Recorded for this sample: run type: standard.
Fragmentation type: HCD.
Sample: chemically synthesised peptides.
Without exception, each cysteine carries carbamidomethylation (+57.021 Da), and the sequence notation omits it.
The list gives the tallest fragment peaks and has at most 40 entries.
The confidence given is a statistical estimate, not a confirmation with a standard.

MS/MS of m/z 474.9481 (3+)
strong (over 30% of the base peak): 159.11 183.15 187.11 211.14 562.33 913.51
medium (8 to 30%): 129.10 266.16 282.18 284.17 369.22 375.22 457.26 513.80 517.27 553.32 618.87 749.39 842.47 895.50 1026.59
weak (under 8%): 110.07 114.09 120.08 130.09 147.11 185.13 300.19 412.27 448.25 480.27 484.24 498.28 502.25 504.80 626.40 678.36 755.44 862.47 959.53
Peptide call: SVLPIASETLKHK
Assignment confidence: high, 99%
Modified residues: none
Molecular formula: C64H111N17O19
Calculated mass: 1421.8242 Da
Cleavages seen: 10 of 12
Neutral mass: 1421.822 Da
Residues whose order the peaks leave open: S1-V2, T9-L10
Annotated peaks:
110.07  imm H
129.10  y(1)-H2O
130.09  y(1)-NH3
147.11  y(1)
159.11  a(2)
183.15  int LP-CO
185.13  int IA
187.11  b(2)
211.14  int LP
266.16  y(2)-H2O
282.18  b(3)-H2O
284.17  y(2)
300.19  b(3)
369.22  y(6)-H2O(2+)
375.22  y(10)(3+)
412.27  y(3)
448.25  y(8)-H2O(2+)
457.26  y(8)(2+)
504.80  y(9)-H2O(2+)
513.80  y(9)(2+)
553.32  y(10)-H2O(2+)
562.33  y(10)(2+)
618.87  y(11)(2+)
626.40  y(5)
755.44  y(6)
842.47  y(7)
895.50  y(8)-H2O
913.51  y(8)
1026.59  y(9)